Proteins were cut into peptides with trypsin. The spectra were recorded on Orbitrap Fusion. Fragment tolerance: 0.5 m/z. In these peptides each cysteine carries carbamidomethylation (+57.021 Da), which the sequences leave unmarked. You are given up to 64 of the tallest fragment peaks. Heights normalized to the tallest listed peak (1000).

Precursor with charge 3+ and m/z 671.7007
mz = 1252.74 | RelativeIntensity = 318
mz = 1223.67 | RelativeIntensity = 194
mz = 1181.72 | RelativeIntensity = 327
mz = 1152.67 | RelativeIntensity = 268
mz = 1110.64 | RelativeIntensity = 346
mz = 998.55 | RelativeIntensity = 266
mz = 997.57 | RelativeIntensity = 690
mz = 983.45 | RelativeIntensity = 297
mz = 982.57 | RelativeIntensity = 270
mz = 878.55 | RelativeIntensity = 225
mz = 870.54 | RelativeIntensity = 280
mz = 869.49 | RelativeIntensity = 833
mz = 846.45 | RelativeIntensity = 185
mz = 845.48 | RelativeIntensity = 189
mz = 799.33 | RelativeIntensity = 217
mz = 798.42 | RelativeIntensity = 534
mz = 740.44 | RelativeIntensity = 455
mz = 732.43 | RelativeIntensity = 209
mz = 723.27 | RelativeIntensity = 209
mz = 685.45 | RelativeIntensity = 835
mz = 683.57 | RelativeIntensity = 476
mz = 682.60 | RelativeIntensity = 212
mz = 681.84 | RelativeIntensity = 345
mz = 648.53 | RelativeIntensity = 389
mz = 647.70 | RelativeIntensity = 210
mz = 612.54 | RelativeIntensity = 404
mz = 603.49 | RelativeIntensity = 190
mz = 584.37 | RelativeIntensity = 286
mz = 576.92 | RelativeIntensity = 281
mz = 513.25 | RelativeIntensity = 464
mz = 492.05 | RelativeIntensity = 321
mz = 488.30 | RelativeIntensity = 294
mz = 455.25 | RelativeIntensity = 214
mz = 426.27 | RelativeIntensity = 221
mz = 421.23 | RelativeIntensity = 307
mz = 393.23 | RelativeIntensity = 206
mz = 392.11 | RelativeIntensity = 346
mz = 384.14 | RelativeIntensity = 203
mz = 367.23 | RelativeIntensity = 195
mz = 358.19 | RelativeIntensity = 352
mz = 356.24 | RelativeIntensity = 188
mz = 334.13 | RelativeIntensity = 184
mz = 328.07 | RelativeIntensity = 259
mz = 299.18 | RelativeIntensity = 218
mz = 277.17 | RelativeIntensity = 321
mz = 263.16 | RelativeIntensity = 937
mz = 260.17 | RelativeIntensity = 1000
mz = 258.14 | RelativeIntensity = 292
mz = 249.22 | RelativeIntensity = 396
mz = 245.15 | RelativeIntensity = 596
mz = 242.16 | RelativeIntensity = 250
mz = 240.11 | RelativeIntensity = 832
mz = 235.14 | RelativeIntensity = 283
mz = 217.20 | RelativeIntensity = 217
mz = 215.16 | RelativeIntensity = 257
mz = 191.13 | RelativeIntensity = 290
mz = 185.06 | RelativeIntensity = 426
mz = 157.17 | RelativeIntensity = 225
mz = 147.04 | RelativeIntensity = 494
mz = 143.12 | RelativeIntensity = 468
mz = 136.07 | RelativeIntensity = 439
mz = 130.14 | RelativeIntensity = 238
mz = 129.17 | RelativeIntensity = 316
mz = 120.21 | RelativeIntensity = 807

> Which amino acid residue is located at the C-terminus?
The residue is arginine (R).

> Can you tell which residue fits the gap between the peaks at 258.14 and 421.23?
Gap 163.09: tyrosine (Y), residue mass 163.06.

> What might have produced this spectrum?
GTVYIVQAALQALTASGHGR (confidence 99%)

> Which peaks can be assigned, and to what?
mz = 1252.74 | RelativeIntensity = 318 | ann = y13
mz = 1223.67 | RelativeIntensity = 194 | ann = ?
mz = 1181.72 | RelativeIntensity = 327 | ann = y12
mz = 1152.67 | RelativeIntensity = 268 | ann = ?
mz = 1110.64 | RelativeIntensity = 346 | ann = y11
mz = 998.55 | RelativeIntensity = 266 | ann = y10 iso1
mz = 997.57 | RelativeIntensity = 690 | ann = y10
mz = 983.45 | RelativeIntensity = 297 | ann = ?
mz = 982.57 | RelativeIntensity = 270 | ann = ?
mz = 878.55 | RelativeIntensity = 225 | ann = y17²⁺
mz = 870.54 | RelativeIntensity = 280 | ann = y9 iso1
mz = 869.49 | RelativeIntensity = 833 | ann = y9
mz = 846.45 | RelativeIntensity = 185 | ann = ?
mz = 845.48 | RelativeIntensity = 189 | ann = ?
mz = 799.33 | RelativeIntensity = 217 | ann = y8 iso1
mz = 798.42 | RelativeIntensity = 534 | ann = y8
mz = 740.44 | RelativeIntensity = 455 | ann = y15²⁺
mz = 732.43 | RelativeIntensity = 209 | ann = ?
mz = 723.27 | RelativeIntensity = 209 | ann = ?
mz = 685.45 | RelativeIntensity = 835 | ann = y7
mz = 683.57 | RelativeIntensity = 476 | ann = ?
mz = 682.60 | RelativeIntensity = 212 | ann = ?
mz = 681.84 | RelativeIntensity = 345 | ann = ?
mz = 648.53 | RelativeIntensity = 389 | ann = ?
mz = 647.70 | RelativeIntensity = 210 | ann = ?
mz = 612.54 | RelativeIntensity = 404 | ann = ?
mz = 603.49 | RelativeIntensity = 190 | ann = ?
mz = 584.37 | RelativeIntensity = 286 | ann = y6
mz = 576.92 | RelativeIntensity = 281 | ann = ?
mz = 513.25 | RelativeIntensity = 464 | ann = y5
mz = 492.05 | RelativeIntensity = 321 | ann = ?
mz = 488.30 | RelativeIntensity = 294 | ann = ?
mz = 455.25 | RelativeIntensity = 214 | ann = ?
mz = 426.27 | RelativeIntensity = 221 | ann = y4
mz = 421.23 | RelativeIntensity = 307 | ann = b4
mz = 393.23 | RelativeIntensity = 206 | ann = ?
mz = 392.11 | RelativeIntensity = 346 | ann = ?
mz = 384.14 | RelativeIntensity = 203 | ann = ?
mz = 367.23 | RelativeIntensity = 195 | ann = ?
mz = 358.19 | RelativeIntensity = 352 | ann = ?
mz = 356.24 | RelativeIntensity = 188 | ann = ?
mz = 334.13 | RelativeIntensity = 184 | ann = ?
mz = 328.07 | RelativeIntensity = 259 | ann = ?
mz = 299.18 | RelativeIntensity = 218 | ann = ?
mz = 277.17 | RelativeIntensity = 321 | ann = ?
mz = 263.16 | RelativeIntensity = 937 | ann = ?
mz = 260.17 | RelativeIntensity = 1000 | ann = ?
mz = 258.14 | RelativeIntensity = 292 | ann = b3
mz = 249.22 | RelativeIntensity = 396 | ann = ?
mz = 245.15 | RelativeIntensity = 596 | ann = ?
mz = 242.16 | RelativeIntensity = 250 | ann = ?
mz = 240.11 | RelativeIntensity = 832 | ann = ?
mz = 235.14 | RelativeIntensity = 283 | ann = ?
mz = 217.20 | RelativeIntensity = 217 | ann = ?
mz = 215.16 | RelativeIntensity = 257 | ann = y2-NH3
mz = 191.13 | RelativeIntensity = 290 | ann = ?
mz = 185.06 | RelativeIntensity = 426 | ann = ?
mz = 157.17 | RelativeIntensity = 225 | ann = y1-H2O
mz = 147.04 | RelativeIntensity = 494 | ann = ?
mz = 143.12 | RelativeIntensity = 468 | ann = ?
mz = 136.07 | RelativeIntensity = 439 | ann = imm(Y)
mz = 130.14 | RelativeIntensity = 238 | ann = ?
mz = 129.17 | RelativeIntensity = 316 | ann = ?
mz = 120.21 | RelativeIntensity = 807 | ann = ?

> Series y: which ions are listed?
y4, y5, y6, y7, y8, y9, y10, y11, y12, y13, y15 and y17.

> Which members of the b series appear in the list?
b3 and b4.

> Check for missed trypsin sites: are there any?
None were missed.

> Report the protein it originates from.
3-oxoacyl-[acyl-carrier-protein] reductase (MSMEG_0269, A0QP46), residues 118 to 137.